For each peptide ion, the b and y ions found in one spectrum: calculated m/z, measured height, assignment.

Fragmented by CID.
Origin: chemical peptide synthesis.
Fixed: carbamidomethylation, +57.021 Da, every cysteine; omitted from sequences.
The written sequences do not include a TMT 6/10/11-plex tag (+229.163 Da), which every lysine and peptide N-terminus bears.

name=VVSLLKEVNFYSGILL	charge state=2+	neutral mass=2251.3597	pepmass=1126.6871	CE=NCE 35
502.324: 0.05 [y5]
515.339: 0.03 [b3]
628.423: 0.02 [b4]
663.942: 0.05 [b8++]
665.387: 0.02 [y6]
720.963: 0.10 [b9++]
741.507: 0.05 [b5]
756.437: 0.03 [y11++]
794.497: 0.11 [b10++]
812.455: 0.02 [y7]
812.979: 0.03 [y12++]
876.029: 0.24 [b11++]
913.037: 0.05 [y14++]
919.545: 0.08 [b12++]
926.498: 0.19 [y8]
948.056: 0.82 [b13++]
962.571: 0.08 [y15++]
1004.598: 1.00 [b14++]
1025.567: 0.13 [y9]
1061.140: 0.84 [b15++]
1098.765: 0.56 [b6]
1227.808: 0.16 [b7]
1326.876: 0.10 [b8]
1440.919: 0.08 [b9]
1511.867: 0.06 [y11]
1587.987: 0.08 [b10]
1624.951: 0.06 [y12]
1738.035: 0.02 [y13]
1751.051: 0.06 [b11]
1825.067: 0.05 [y14]
1924.136: 0.03 [y15]
//

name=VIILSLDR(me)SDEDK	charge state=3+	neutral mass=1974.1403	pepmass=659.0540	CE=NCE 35
329.239: 0.23 [b1]
376.276: 0.60 [y1]
411.706: 0.01 [y5++]
442.323: 0.21 [b2]
491.303: 0.18 [y2]
496.764: 0.62 [y6++]
554.278: 0.05 [y7++]
555.407: 0.26 [b3]
577.379: 0.10 [b8++]
610.820: 0.03 [y8++]
620.345: 0.42 [y3]
668.491: 0.16 [b4]
678.408: 0.80 [b10++]
710.878: 0.16 [y10++]
735.372: 0.13 [y4]
742.930: 0.22 [b11++]
755.523: 0.13 [b5]
767.420: 0.25 [y11++]
800.443: 1.00 [b12++]
822.404: 0.24 [y5]
823.962: 0.42 [y12++]
868.607: 0.03 [b6]
983.634: 0.38 [b7]
992.521: 0.03 [y6]
//

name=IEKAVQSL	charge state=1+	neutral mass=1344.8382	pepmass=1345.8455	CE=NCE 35
472.297: 0.05 [b2]
829.555: 0.48 [b3]
874.556: 0.21 [y6]
900.592: 0.74 [b4]
999.660: 0.85 [b5]
1003.599: 0.25 [y7]
1127.719: 1.00 [b6]
1214.751: 0.43 [b7]
//

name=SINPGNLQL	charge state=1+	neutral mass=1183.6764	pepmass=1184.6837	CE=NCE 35
430.286: 0.11 [b2]
544.309: 0.64 [y5]
641.362: 0.49 [y6]
698.403: 0.09 [b5]
755.405: 0.11 [y7]
812.446: 0.56 [b6]
868.489: 0.01 [y8]
925.530: 0.87 [b7]
1053.589: 1.00 [b8]
//